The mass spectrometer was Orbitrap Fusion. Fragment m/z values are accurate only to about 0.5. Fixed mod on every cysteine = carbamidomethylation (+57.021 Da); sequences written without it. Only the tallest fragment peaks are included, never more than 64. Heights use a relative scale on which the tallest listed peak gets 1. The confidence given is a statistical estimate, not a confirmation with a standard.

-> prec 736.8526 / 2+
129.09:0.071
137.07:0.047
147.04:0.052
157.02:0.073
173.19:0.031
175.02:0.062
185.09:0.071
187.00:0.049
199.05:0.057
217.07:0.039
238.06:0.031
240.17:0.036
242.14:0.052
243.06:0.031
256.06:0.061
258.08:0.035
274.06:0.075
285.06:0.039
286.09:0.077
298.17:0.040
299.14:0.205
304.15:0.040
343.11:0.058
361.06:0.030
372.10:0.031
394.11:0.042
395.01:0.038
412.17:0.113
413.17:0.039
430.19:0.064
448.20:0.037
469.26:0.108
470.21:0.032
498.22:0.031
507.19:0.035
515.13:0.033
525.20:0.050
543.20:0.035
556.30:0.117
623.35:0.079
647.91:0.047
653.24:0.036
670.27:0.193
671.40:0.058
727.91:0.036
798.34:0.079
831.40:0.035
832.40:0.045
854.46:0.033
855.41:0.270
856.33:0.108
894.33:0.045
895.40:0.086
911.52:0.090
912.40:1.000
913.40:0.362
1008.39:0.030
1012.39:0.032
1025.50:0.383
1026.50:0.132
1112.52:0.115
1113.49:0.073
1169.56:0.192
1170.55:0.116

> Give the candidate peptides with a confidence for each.
SSEGSLGGQNSGIGGR[+10.0083]
Confidence in the match: near certain, 99%

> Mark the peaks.
y1 185.09
y2 242.14
y3 299.14
y4 412.17
y5 469.26
y6 556.30
y7 670.27
y8 798.34
y9 855.41
y10 912.40
y11 1025.50
y12 1112.52
y13 1169.56
b2 175.02
b3 304.15
b4 361.06
b5 448.20
y7-NH3 653.24
y10-H2O 894.33
y10-NH3 895.40
y11-NH3 1008.39
b2-H2O 157.02
b3-H2O 286.09
b4-H2O 343.11
b5-H2O 430.19
b6-H2O 543.20
a2 147.04
p-H2O++ 727.91
y4 isotope 413.17
y5 isotope 470.21
y7 isotope 671.40
y9 isotope 856.33
y10 isotope 913.40
y11 isotope 1026.50
y12 isotope 1113.49
y13 isotope 1170.55

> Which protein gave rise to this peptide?
LIM domain-containing protein 1 (LIMD1, Q9UGP4), residues 239 to 254.

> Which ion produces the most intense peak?
You are looking at y10 at m/z 912.40, which corresponds to the last 10 residues (GGQNSGIGGR), charge 1+.

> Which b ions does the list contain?
b2, b3, b4 and b5.

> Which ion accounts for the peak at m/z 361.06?
It is b4 at m/z 361.06: the first 4 residues (SSEG), charge 1+.